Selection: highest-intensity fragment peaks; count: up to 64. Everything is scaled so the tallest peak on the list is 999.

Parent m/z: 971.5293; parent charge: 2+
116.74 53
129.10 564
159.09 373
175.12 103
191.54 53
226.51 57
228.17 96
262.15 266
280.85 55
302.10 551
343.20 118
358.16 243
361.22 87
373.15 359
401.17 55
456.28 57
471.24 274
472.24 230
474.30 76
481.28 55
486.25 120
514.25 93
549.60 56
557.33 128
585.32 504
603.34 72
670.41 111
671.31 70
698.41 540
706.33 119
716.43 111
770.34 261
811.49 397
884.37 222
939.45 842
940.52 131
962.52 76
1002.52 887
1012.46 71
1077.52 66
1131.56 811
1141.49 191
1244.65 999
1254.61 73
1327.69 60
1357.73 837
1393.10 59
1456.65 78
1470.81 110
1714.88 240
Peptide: VKDEIILEGNDIELVSR
Match confidence: high, 99%
Modifications: none; Molecular formula: C84H144N22O30; Precursor error: +1.1 ppm; Intensity explained: 62%; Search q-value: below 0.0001; Observed mass: 1941.044 Da; Residues whose order the peaks leave open: V1-K2, G9-D11
Explained peaks:
175.12	y1
228.17	b2
262.15	y2
343.20	b3
358.16	internal DEI
361.22	y3
471.24	internal DEII
472.24	b4
474.30	y4
557.33	a5
585.32	b5
603.34	y5
670.41	a6
698.41	b6
716.43	y6
811.49	b7
940.52	b8
962.52	parent-H2O 2+
1002.52	y9
1131.56	y10
1244.65	y11
1357.73	y12
1470.81	y13
1714.88	y15

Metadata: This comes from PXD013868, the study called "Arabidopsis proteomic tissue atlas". Organism of origin: Arabidopsis thaliana. Recorded for this sample: strain: Columbia-0; genotype: wild type. Cleavage enzyme: trypsin. Fragmentation was carried out by HCD, with Q Exactive HF as the instrument.